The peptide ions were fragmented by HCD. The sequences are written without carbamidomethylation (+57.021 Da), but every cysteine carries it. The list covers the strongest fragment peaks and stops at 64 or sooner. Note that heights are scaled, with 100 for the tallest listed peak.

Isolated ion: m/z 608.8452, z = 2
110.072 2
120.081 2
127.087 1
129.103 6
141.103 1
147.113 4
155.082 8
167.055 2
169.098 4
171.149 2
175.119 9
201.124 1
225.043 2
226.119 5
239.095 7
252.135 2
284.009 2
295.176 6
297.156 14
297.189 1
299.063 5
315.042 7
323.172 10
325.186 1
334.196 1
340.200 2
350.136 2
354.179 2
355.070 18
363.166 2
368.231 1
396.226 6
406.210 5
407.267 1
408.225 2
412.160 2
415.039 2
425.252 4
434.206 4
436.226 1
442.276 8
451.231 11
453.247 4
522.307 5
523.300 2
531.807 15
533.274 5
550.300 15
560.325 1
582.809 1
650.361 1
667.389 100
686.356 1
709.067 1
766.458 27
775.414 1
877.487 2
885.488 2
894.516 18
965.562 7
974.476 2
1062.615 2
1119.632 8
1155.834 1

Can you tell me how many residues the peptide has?
The peptide has 12 residues.

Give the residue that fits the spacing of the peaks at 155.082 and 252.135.
It works out to 97.053, which fits proline (P) (residue mass 97.053).

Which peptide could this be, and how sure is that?
PGPAQVPQPAVR, almost certain

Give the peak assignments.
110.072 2 ?
120.081 2 ?
127.087 1 a2
129.103 6 ?
141.103 1 internal PA-CO
147.113 4 ?
155.082 8 b2
167.055 2 ?
169.098 4 internal PA
171.149 2 ?
175.119 9 y1
201.124 1 ?
225.043 2 ?
226.119 5 internal PQ
239.095 7 ?
252.135 2 b3
284.009 2 ?
295.176 6 a4
297.156 14 internal PAQ
297.189 1 ?
299.063 5 ?
315.042 7 ?
323.172 10 b4
325.186 1 internal QVP
334.196 1 y6++
340.200 2 ?
350.136 2 ?
354.179 2 internal GPAQ
355.070 18 ?
363.166 2 ?
368.231 1 ?
396.226 6 internal PAQV
406.210 5 ?
407.267 1 ?
408.225 2 ?
412.160 2 ?
415.039 2 ?
425.252 4 y4-NH3
434.206 4 b5-NH3
436.226 1 ?
442.276 8 y4
451.231 11 b5
453.247 4 internal QVPQ
522.307 5 a6
523.300 2 y10-NH3++
531.807 15 y10++
533.274 5 b6-NH3
550.300 15 b6
560.325 1 y11++
582.809 1 ?
650.361 1 y6-NH3
667.389 100 y6
686.356 1 ?
709.067 1 ?
766.458 27 y7
775.414 1 b8
877.487 2 y8-NH3
885.488 2 ?
894.516 18 y8
965.562 7 y9
974.476 2 ?
1062.615 2 y10
1119.632 8 y11
1155.834 1 ?

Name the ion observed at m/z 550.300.
The identity of the m/z 550.300 peak is b6: the first 6 residues (PGPAQV), charge 1+.

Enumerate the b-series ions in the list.
b2, b3, b4, b5, b6 and b8.

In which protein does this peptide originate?
Uncharacterized protein KIAA1671 (KIAA1671, Q9BY89), residues 922 to 933.

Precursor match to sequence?
Error +2.8 ppm vs. calculated m/z 608.8435.